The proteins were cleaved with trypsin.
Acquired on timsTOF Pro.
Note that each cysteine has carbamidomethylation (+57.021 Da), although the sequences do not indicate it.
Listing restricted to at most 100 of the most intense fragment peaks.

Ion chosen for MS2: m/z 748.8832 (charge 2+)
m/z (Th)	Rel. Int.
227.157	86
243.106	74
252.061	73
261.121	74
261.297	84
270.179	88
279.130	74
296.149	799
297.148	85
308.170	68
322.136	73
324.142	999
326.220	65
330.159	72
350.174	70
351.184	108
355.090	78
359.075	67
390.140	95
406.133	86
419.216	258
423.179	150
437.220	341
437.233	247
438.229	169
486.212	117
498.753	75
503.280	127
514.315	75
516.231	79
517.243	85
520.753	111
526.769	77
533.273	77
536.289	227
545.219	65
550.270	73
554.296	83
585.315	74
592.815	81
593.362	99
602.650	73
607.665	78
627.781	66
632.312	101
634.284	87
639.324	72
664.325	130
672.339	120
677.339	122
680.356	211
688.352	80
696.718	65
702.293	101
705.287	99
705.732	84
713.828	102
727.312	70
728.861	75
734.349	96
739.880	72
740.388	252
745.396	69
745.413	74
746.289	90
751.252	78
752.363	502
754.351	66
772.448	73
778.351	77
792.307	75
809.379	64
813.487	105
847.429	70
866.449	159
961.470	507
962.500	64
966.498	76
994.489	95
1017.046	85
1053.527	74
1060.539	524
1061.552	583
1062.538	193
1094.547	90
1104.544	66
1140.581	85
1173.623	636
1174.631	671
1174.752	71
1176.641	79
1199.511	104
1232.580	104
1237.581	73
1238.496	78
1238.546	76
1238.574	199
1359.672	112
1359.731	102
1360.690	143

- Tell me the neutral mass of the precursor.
  With 1.00728 as the proton mass, (m/z − 1.00728) × 2 = 1495.752 Da.

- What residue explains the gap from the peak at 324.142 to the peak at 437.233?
  Delta = 113.091; match: leucine or isoleucine (L/I) (residue mass 113.084).

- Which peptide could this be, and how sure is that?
  HWLVTDIEGADLK
Confidence: 99%

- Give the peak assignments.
  296.149 a_2; 324.142 b_2; 419.216 b_3-18; 437.233 b_3; 503.280 y_5; 536.289 b_4; 632.312 y_6; 680.356 y_12^2+; 734.349 b_6-18; 739.880 precursor-18^2+; 745.413 y_7; 752.363 b_6; 847.429 b_7-18; 961.470 y_9; 966.498 a_8; 994.489 b_8; 1060.539 y_10; 1104.544 b_10-18; 1173.623 y_11; 1174.631 y_11 isotope; 1237.581 b_11; 1359.731 y_12

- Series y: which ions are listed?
  y5, y6, y7, y9, y10, y11 and y12.

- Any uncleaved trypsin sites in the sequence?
  The peptide contains none.

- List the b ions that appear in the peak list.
  b2, b3, b4, b6, b8 and b11.